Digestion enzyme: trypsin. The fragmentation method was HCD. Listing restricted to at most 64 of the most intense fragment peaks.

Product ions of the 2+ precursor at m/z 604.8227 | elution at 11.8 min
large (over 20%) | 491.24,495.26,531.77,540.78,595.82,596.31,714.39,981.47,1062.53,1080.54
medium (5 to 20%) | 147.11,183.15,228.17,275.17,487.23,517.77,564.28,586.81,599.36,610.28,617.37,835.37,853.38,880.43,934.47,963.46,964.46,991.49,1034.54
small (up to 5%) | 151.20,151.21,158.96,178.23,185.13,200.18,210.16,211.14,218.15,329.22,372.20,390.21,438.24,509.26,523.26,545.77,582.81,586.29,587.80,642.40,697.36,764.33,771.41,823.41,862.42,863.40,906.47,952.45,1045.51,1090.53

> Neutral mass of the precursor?
1207.631 Da, found by subtracting 1.00728 from the m/z and multiplying the difference by 2.

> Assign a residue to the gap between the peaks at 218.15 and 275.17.
Observed difference: 57.02. Matching residue: glycine (G). Residue mass: 57.02.

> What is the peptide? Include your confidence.
#1 KVTGGRN(deam)GYGAK, 99%

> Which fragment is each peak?
981.47 -> y10+; 596.31 -> prec-NH3++; 595.82 -> prec-H2O++; 540.78 -> y11++; 1080.54 -> y11+; 491.24 -> y10++; 495.26 -> y5+; 714.39 -> b7+; 1062.53 -> b11+; 531.77 -> b11++; 880.43 -> y9+; 147.11 -> y1+; 964.46 -> y10-NH3+; 963.46 -> y10-H2O+; 228.17 -> b2+; 275.17 -> y3+; 610.28 -> y6+; 991.49 -> b10+; 934.47 -> b9+; 1034.54 -> a11+; 599.36 -> b6+; 218.15 -> y2+; 210.16 -> b2-H2O+; 823.41 -> y8+; 329.22 -> b3+; 438.24 -> y4+; 906.47 -> a9+; 200.18 -> a2+; 863.40 -> y9-NH3+; 211.14 -> b2-NH3+; 1045.51 -> b11-NH3+; 523.26 -> b11-NH3++; 697.36 -> b7-NH3+; 771.41 -> b8+; 372.20 -> internal TGGR

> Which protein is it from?
DNA topoisomerase 2-alpha (Top2a, Q01320), residues 156 to 167 (not unique: other genes encoding it, 1).

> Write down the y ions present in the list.
y1, y2, y3, y4, y5, y6, y8, y9, y10 and y11.